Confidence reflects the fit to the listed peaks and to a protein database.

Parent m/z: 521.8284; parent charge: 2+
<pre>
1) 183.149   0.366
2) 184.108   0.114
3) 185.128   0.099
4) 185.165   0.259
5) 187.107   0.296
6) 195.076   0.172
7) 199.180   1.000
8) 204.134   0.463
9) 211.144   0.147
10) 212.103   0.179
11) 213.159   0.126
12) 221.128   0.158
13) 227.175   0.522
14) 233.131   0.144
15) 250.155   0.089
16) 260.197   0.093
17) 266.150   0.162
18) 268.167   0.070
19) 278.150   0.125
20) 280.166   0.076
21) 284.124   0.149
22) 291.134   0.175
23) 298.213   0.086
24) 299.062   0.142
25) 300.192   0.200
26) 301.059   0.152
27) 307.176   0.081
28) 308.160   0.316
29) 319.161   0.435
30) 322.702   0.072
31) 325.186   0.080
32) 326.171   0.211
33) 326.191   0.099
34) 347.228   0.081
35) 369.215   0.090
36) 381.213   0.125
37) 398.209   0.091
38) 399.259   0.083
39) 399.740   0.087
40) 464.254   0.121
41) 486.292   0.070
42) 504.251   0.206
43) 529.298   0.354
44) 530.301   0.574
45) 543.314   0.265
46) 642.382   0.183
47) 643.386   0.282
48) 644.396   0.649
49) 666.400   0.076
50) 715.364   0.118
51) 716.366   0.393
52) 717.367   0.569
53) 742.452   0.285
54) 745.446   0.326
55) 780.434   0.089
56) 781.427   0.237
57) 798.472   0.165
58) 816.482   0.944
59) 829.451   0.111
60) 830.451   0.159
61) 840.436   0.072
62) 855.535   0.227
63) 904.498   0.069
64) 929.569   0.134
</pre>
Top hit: LLATPSLTVK
Conf.: 99%
Formula: C48H87N11O14 | Precursor error: -1.1 ppm | Backbone bonds with an ion: 5 of 9 | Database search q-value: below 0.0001 | Residues the ladder does not order: P5-L7, T8-K10
Assignments: a(2) = 199.180 | b(2) = 227.175 | b(3) = 298.213 | y(6)++ = 322.702 | y(3) = 347.228 | b(4) = 399.259 | y(8)-H2O++ = 399.740 | y(6) = 644.396 | y(7) = 745.446 | y(8)-H2O = 798.472 | y(8) = 816.482 | y(9) = 929.569
Probably co-isolated: SVIVVGPELK (2+, m/z 520.82): b(2) = 187.107 | y(2) = 260.197 | b(3) = 300.192 | y(4) = 486.292 | y(5) = 543.314 | y(6) = 642.382

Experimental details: Species of origin: Chlorobaculum tepidum TLS. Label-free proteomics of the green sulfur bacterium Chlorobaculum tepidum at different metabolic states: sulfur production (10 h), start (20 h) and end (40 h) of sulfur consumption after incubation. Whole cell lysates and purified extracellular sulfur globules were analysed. Proteolytic enzyme: trypsin. Ions fragmented via HCD.